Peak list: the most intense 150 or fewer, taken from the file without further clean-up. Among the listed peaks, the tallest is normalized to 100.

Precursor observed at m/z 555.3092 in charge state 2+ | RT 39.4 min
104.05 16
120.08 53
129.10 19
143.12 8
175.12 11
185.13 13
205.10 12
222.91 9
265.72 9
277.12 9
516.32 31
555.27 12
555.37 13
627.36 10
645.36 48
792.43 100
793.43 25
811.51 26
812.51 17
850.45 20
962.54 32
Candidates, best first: {"FGIFEVLER": "very high, 99%"}
Modifications: none
Chemical formula: C53H80N12O14
Calculated monoisotopic mass: 1108.5917 Da
Mass error: +10.9 ppm
Bonds covered: 6 of 8
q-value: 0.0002
From protein: PUA domain protein (DEACI_1932, A0A8S0W341)
Protein's organism: Acididesulfobacillus acetoxydans
Precursor neutral mass: 1108.604 Da
Order taken from the database: V6-E8
Fragment annotation: 120.08 imm(F), 175.12 y1, 205.10 b2, 277.12 internal FE, 516.32 y4, 627.36 y5-H2O, 645.36 y5, 792.43 y6, 793.43 y6 13C, 962.54 y8

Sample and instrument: Source organism: Acididesulfobacillus acetoxydans. The sample: strain: DSM 29876; material: cells; medium: anoxic basal medium with glycerol and yeast extract; time: mid-exponential phase; treatment: nitrate as electron acceptor (20 mM nitrate). The digest was prepared with trypsin. Run on Orbitrap Exploris 480, fragmented with HCD.